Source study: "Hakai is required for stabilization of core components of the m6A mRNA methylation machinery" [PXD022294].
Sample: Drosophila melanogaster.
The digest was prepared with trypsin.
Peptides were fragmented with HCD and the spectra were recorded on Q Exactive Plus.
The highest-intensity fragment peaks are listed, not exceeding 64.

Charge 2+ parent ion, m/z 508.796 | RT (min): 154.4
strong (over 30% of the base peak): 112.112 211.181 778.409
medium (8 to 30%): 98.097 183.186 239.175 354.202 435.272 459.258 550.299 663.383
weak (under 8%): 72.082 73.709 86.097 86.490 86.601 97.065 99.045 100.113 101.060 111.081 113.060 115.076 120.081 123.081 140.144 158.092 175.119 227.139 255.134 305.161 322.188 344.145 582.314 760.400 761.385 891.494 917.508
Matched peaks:
y(1)+: 175.119
y(2)+: 322.188
y(3)+: 435.272
y(4)+: 550.299
y(5)+: 663.383
y(6)+: 778.409
y(7)+: 891.494
b(2)+: 239.175
b(3)+: 354.202
b(5)+: 582.314
y(1)-NH3+: 158.092
y(2)-NH3+: 305.161
y(6)-H2O+: 760.400
y(6)-NH3+: 761.385
a(1)+: 98.097
a(2)+: 211.181
internal DLD: 344.145
immonium V: 72.082
immonium L/I: 86.097
immonium F: 120.081
Potential peptides:
1. (+26.02)-VLDLDLFR (moderate)